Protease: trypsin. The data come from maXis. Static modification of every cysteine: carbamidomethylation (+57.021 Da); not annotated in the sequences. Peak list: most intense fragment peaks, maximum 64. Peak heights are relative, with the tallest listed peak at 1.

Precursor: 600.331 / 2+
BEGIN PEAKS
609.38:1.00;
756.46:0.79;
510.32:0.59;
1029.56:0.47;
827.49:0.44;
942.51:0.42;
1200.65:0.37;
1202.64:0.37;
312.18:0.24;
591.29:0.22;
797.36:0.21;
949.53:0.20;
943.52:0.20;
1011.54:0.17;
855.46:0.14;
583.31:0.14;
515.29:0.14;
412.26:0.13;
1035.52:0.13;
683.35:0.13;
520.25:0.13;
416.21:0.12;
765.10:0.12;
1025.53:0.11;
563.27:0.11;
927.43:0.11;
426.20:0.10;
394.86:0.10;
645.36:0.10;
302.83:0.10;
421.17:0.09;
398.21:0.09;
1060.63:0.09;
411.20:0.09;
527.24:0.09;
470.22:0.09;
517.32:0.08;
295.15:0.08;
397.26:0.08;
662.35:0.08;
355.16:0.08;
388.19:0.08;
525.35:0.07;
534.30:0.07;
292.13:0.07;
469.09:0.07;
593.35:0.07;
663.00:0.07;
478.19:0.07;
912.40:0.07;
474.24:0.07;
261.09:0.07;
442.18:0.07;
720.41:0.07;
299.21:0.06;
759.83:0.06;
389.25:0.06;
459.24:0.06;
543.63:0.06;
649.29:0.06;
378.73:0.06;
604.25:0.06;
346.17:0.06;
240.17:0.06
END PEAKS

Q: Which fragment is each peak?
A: 312.18: y2, 510.32: y4, 609.38: y5, 756.46: y6, 378.73: y6^2, 827.49: y7, 942.51: y8, 1029.56: y9, 591.29: b6, 1025.53: b10, 295.15: y2-NH3, 1011.54: y9-H2O, 355.16: b4-H2O, 426.20: b5-H2O, 421.17: int SDAF

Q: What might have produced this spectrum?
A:
- GLSDAFVVVHR (99%)

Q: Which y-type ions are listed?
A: y2, y4, y5, y6, y7, y8 and y9.

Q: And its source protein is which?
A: Plexin domain-containing protein 2 (PLXDC2, Q6UX71), residues 279 to 289.

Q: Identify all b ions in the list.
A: b6 and b10.